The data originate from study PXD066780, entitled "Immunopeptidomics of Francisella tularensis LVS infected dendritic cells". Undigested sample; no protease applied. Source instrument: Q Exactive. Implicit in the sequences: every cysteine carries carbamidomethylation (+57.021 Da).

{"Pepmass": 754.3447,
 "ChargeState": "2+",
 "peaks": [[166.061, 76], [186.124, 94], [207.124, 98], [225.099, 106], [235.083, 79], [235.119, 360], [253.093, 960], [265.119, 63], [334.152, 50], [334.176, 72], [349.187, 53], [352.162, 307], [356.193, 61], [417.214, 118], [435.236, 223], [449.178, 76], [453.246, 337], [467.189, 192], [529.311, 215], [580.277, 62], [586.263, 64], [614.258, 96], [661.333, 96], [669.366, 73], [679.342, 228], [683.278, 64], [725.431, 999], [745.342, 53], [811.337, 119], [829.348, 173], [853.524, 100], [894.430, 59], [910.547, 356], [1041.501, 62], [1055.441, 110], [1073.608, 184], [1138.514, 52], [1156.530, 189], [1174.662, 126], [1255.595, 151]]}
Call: DHVDFSQPEPHTV (prob. 0.99)
Modified residues: none | Elemental formula: C66H94N18O23 | Calculated mass: 1506.6739 Da | Precursor mass error: +0.6 ppm | Intensity explained: 63% | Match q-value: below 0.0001 | Precursor neutral mass: 1506.675 Da | Order not fixed by the main ion series: D1-H2, S6-Q7, P8-E9, H11-V13
Assignments: {"y3": 356.193, "y4": 453.246, "y6": 679.342, "y8": 894.430, "y9": 1041.501, "y10": 1156.530, "y11": 1255.595, "b2": 253.093, "b3": 352.162, "b4": 467.189, "b5": 614.258, "b7": 829.348, "b9": 1055.441, "y4-H2O": 435.236, "y6-H2O": 661.333, "y10-H2O": 1138.514, "b2-H2O": 235.083, "b3-H2O": 334.152, "b4-H2O": 449.178, "b6-H2O": 683.278, "b7-H2O": 811.337, "a2": 225.099, "a5": 586.263, "precursor-H2O^2": 745.342, "internal-PH-CO": 207.124, "internal-PH": 235.119}